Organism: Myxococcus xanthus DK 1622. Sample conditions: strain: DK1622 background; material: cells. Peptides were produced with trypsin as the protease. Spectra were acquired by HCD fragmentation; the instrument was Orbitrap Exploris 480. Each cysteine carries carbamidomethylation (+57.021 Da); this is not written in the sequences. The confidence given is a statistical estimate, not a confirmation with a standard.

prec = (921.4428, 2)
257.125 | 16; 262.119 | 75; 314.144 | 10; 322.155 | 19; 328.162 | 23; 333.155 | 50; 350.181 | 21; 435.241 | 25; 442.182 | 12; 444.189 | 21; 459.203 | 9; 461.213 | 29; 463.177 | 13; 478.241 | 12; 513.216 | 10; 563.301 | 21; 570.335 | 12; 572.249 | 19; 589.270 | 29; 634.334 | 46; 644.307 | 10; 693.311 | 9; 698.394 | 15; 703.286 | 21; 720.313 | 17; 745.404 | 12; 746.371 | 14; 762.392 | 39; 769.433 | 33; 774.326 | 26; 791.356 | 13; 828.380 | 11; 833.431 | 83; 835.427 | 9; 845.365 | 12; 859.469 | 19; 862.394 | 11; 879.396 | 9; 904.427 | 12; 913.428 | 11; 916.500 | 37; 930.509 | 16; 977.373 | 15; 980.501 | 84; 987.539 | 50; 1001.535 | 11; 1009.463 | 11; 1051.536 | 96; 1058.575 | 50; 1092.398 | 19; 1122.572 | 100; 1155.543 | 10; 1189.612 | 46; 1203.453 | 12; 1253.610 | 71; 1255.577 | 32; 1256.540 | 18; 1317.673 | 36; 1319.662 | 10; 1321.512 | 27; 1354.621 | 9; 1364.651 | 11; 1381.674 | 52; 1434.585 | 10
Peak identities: y10 at 1122.572, y9 at 1051.536, y8 at 980.501, y7 at 833.431, b2 at 262.119, y11 at 1253.610, y12 at 1381.674, b3 at 333.155, y10-CH4SO at 1058.575, y9-CH4SO at 987.539, y11-CH4SO at 1189.612, y5 at 634.334, y6 at 762.392, y8-CH4SO at 916.500, y12-CH4SO at 1317.673, y7-CH4SO at 769.433, b4 at 461.213, b5 at 589.270, b7-NH3 at 774.326, y3 at 435.241, internal AQQ at 328.162, b6-NH3 at 703.286, y4 at 563.301, b4-NH3 at 444.189, b5-NH3 at 572.249, y2 at 322.155, b6 at 720.313, internal QQ at 257.125, y6-CH4SO at 698.394, b7 at 791.356, y5-CH4SO at 570.335, b8-NH3 at 845.365, b9 at 1009.463, y12-NH3 at 1364.651, b8 at 862.394, internal NAQ at 314.144, internal AQQM at 459.203
Ranked matches:
1) FNAQQMAAFAQAQLM(+15.99)R | 99%
Mods: oxidation on M15
Mass error: -0.1 ppm
Explained intensity: 78%
Species: Myxococcus xanthus
Stretches of unproven order: F1-N2, M15-R16